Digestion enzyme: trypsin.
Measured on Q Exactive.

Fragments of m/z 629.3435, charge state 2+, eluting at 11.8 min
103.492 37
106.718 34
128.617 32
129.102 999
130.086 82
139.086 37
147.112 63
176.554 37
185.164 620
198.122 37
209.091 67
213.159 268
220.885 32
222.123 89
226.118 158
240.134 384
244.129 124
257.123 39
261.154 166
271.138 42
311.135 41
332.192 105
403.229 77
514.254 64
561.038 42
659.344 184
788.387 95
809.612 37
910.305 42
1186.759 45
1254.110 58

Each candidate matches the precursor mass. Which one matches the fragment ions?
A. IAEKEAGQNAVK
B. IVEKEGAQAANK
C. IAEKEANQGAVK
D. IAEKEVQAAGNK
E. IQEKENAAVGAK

B fits best. b and y ions matched: 1 for A, 7 for B, 1 for C, 2 for D and 1 for E.

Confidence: firm
Peaks accounted for: {"129.102": "y1-H2O", "130.086": "y1-NH3", "147.112": "y1", "185.164": "a2", "213.159": "b2", "244.129": "y2-NH3", "257.123": "internal GAQ", "261.154": "y2", "271.138": "internal AQA", "332.192": "y3", "403.229": "y4", "659.344": "y7", "788.387": "y8"}